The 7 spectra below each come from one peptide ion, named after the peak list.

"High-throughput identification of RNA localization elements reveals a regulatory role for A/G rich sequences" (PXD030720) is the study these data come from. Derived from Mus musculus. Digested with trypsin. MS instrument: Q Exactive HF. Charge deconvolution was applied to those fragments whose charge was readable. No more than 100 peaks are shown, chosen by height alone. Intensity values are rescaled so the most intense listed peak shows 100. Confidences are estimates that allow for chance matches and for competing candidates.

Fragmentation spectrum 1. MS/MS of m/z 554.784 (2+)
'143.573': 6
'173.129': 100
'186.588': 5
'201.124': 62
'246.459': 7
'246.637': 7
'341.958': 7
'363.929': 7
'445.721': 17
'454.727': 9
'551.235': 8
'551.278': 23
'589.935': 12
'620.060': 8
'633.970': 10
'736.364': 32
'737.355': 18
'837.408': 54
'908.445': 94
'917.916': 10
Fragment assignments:
173.129  a2+
201.124  b2+
445.721  y9-H2O++
454.727  y9++
551.278  y5+
736.364  y7+
837.408  y8+
908.445  y9+
ID: SLATGQSTTSR (strong)

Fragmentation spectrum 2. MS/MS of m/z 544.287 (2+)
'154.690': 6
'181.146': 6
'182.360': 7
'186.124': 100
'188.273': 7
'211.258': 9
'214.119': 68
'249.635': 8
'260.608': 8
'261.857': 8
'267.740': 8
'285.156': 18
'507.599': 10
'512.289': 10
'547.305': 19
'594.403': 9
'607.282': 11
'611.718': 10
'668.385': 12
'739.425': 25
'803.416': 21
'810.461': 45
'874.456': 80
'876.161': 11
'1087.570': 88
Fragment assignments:
186.124  a2+
214.119  b2+
285.156  b3+
512.289  p-CH4SO++
547.305  y4+
668.385  y6-CH4SO+
739.425  y7-CH4SO+
803.416  y7+
810.461  y8-CH4SO+
874.456  y8+
1087.570  p+
ID: NVAAGQPM[+15.9949]KR (strong)

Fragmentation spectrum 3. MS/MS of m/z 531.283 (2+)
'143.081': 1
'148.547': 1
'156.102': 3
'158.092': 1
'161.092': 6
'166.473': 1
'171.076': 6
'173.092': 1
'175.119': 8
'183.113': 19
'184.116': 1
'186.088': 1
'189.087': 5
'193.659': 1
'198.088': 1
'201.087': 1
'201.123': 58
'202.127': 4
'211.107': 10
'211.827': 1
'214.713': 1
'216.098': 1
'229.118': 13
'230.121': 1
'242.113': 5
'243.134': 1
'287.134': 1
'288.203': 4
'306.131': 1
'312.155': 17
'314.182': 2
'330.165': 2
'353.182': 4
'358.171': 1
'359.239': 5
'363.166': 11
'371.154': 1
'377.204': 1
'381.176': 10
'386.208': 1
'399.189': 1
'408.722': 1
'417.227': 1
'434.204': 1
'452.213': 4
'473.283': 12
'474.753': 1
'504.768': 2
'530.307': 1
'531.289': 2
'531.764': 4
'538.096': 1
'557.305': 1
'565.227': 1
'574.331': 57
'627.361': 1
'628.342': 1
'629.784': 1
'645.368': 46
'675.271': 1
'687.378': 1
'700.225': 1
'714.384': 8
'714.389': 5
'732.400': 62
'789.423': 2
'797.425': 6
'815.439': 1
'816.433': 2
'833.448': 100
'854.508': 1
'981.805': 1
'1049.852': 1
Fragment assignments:
158.092  y1-NH3+
161.092  internal TS-CO
171.076  internal TS-H2O
173.092  internal AT
175.119  y1+
186.088  internal NA
189.087  internal TS
198.088  internal TN-H2O
201.123  a2+
202.127  a2+ 13C
211.107  b2-H2O+
216.098  internal TN
229.118  b2+
230.121  b2+ 13C
287.134  internal ATN
288.203  y2+
312.155  b3-H2O+
314.182  y6-H2O++
330.165  b3+
358.171  internal ATNA
359.239  y3+
399.189  b4-H2O+
417.227  y8++
473.283  y4+
557.305  y5-NH3+
574.331  y5+
627.361  y6-H2O+
628.342  y6-NH3+
645.368  y6+
714.389  y7-H2O+
732.400  y7+
815.439  y8-H2O+
833.448  y8+
ID: EVTSATNALR (very strong)

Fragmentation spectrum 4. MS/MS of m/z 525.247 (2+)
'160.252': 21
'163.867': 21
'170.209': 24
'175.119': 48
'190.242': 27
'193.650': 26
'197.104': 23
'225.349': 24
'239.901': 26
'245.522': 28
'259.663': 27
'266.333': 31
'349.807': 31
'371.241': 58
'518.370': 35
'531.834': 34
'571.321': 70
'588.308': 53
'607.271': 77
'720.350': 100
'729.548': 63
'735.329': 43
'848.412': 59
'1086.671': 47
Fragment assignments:
175.119  y1+
607.271  y5+
720.350  y6+
848.412  y8+
ID: SNGALSSEER (strong)

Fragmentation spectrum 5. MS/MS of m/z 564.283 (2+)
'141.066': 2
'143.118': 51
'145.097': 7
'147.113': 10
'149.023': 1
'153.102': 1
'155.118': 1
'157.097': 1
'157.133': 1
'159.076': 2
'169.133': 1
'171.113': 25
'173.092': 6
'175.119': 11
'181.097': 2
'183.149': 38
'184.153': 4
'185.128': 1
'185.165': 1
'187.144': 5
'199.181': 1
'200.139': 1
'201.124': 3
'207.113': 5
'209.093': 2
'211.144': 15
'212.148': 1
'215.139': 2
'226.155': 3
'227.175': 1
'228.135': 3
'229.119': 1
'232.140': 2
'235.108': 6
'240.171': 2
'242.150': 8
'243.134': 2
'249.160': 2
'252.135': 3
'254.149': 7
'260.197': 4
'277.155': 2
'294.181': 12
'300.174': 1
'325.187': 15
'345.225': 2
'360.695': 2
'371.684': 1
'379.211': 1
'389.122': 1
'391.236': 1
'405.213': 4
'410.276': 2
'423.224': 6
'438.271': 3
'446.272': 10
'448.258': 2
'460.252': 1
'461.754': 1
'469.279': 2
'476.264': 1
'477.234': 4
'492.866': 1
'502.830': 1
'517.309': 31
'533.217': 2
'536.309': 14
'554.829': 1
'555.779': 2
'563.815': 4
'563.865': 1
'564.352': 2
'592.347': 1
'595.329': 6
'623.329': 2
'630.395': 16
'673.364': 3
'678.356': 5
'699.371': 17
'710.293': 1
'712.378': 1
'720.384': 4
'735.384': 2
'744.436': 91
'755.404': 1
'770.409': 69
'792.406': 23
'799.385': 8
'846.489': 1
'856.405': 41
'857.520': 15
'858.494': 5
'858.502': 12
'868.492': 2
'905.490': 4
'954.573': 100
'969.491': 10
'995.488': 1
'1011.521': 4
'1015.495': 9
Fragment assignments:
141.066  b2-H2O+
147.113  y1+
159.076  b2+
254.149  b3-H2O+
260.197  y2+
371.684  y6++
391.236  y3+
448.258  y4+
595.329  y5+
735.384  y7-CH4SO+
792.406  y8-CH4SO+
799.385  y7+
856.405  y8+
905.490  y9-CH4SO+
969.491  y9+
ID: GTLGGM[+15.9949]FGMLK (strong)

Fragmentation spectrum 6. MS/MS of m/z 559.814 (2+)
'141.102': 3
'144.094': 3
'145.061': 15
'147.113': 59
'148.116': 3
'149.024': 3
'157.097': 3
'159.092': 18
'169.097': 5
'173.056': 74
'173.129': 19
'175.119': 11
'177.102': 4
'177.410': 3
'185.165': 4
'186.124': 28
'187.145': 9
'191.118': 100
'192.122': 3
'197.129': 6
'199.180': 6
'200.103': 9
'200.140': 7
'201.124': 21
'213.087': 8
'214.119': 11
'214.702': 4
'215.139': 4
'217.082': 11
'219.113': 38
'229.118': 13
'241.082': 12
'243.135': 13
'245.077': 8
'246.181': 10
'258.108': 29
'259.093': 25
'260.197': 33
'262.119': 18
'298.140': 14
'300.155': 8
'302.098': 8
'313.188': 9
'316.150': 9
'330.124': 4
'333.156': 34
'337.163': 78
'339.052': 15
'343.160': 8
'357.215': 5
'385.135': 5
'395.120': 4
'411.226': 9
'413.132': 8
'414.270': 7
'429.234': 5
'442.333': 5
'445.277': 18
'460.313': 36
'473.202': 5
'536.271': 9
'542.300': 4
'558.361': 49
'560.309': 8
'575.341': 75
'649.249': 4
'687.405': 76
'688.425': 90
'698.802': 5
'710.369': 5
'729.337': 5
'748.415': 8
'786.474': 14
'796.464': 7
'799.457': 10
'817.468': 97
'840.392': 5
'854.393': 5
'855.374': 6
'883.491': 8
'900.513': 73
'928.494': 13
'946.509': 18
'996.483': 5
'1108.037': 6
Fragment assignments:
147.113  y1+
148.116  y1+ 13C
191.118  a2+
192.122  a2+ 13C
219.113  b2+
246.181  y2+
313.188  internal LAQ
333.156  b3+
343.160  internal NVE
357.215  y3-NH3+
445.277  y4+
687.405  y6+
786.474  y7+
883.491  y8-NH3+
900.513  y8+
ID: AFNVELAQVK (very strong)

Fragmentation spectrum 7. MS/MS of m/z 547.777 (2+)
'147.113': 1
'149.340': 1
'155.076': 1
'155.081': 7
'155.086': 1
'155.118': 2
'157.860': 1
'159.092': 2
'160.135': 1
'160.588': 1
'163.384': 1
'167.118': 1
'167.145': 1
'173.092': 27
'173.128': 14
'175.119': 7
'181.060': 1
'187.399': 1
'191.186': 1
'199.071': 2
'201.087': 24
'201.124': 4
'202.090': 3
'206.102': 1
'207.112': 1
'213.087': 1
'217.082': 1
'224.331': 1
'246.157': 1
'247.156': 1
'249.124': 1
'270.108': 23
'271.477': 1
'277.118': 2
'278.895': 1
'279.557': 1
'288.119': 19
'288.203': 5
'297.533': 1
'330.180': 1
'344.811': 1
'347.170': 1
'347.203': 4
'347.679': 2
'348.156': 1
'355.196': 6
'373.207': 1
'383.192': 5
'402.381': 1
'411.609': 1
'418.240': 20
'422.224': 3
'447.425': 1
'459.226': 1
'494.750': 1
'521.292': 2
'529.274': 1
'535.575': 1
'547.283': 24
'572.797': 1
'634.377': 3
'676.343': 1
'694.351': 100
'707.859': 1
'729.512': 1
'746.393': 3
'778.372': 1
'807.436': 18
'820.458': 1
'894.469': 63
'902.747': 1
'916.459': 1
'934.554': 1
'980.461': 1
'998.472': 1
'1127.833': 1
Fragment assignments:
173.092  a2+
173.128  internal SI-CO
175.119  y1+
199.071  internal ES-H2O
201.087  b2+
201.124  internal SI
202.090  b2+ 13C
217.082  internal ES
246.157  y2+
249.124  internal FE-CO
270.108  b3-H2O+
277.118  internal FE
288.119  b3+
330.180  y3-NH3+
347.203  y3+
347.679  y6++
348.156  internal FEA
383.192  b4-H2O+
418.240  y4+
529.274  y5-H2O+
676.343  y6-H2O+
694.351  y6+
807.436  y7+
894.469  y8+
ID: AESIFEATAR (very strong)